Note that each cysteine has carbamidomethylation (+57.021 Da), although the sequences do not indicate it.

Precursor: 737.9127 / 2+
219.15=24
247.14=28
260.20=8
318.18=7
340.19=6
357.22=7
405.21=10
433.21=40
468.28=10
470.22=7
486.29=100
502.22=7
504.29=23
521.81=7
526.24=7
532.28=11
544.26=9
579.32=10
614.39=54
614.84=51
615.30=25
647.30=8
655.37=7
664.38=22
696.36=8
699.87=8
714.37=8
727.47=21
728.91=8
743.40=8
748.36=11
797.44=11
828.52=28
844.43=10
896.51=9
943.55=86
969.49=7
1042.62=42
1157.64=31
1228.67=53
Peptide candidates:
1. FVADVDTLKPELK, very high, 99%
Modified residues: none; Precursor error: +2.0 ppm; Matched intensity: 84%; Bond coverage: 10 of 12; Precursor neutral mass: 1473.811 Da
Marked peaks:
m/z 219.15: a2+
m/z 247.14: b2+
m/z 260.20: y2+
m/z 318.18: b3+
m/z 405.21: a4+
m/z 433.21: b4+
m/z 468.28: y4-H2O+
m/z 486.29: y4+
m/z 504.29: a5+
m/z 521.81: y9++
m/z 532.28: b5+
m/z 579.32: y10++
m/z 614.39: y5+
m/z 614.84: y11++
m/z 647.30: b6+
m/z 655.37: y12-H2O++
m/z 664.38: y12++
m/z 727.47: y6+
m/z 728.91: precursor-H2O++
m/z 748.36: b7+
m/z 828.52: y7+
m/z 943.55: y8+
m/z 1042.62: y9+
m/z 1157.64: y10+
m/z 1228.67: y11+

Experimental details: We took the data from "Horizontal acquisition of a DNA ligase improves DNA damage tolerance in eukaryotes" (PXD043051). In terms of species, the sample is from Adineta vaga. Recorded for this sample: material: whole animal soluble protein extract. For digestion, trypsin was used. The mass spectrometer was timsTOF Pro.